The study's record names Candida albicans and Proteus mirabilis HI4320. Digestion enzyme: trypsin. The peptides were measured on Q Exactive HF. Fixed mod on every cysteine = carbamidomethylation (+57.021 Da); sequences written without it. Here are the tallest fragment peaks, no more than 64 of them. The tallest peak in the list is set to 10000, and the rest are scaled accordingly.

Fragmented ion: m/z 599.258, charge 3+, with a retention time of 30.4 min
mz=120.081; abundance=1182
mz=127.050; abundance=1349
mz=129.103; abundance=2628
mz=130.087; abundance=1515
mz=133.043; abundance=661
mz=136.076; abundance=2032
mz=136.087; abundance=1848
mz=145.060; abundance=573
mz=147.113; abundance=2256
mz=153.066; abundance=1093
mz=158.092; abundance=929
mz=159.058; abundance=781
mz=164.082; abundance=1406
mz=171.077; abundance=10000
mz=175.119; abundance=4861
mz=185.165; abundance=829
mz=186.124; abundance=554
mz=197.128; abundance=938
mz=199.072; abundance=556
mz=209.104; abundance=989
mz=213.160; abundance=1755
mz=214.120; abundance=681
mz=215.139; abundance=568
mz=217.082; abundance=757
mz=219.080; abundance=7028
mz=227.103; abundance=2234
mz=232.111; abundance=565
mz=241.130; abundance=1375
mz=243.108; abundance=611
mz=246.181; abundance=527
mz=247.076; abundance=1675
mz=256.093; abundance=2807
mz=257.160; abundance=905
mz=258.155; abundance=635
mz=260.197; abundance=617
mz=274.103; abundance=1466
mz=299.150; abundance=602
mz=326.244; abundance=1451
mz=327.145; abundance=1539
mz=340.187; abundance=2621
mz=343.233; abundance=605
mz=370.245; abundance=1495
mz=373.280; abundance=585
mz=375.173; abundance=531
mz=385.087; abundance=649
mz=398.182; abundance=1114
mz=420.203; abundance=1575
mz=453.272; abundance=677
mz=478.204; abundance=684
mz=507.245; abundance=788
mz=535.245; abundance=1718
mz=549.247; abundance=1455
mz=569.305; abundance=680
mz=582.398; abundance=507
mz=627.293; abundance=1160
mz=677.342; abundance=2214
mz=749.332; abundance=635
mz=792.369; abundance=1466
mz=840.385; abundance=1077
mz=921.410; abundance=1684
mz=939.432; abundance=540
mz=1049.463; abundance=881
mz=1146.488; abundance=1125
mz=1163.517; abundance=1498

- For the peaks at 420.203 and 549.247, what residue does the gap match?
  The spacing of 129.044 matches glutamate (E), whose residue mass is 129.043.

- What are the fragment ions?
  158.09 y1-NH3, 175.12 y1, 219.08 a2, 247.08 b2, 256.09 GSE-H2O internal, 274.10 GSE internal, 420.20 y3, 549.25 y4, 677.34 y5, 792.37 y6, 921.41 y7, 1049.46 y8, 1146.49 y9-NH3, 1163.52 y9

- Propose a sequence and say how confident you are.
  DMGSEINQEDKENMR
Probability correct: 99%

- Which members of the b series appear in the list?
  b2.

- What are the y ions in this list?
  y1, y3, y4, y5, y6, y7, y8 and y9.

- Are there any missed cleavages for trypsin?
  n = 1; after K11.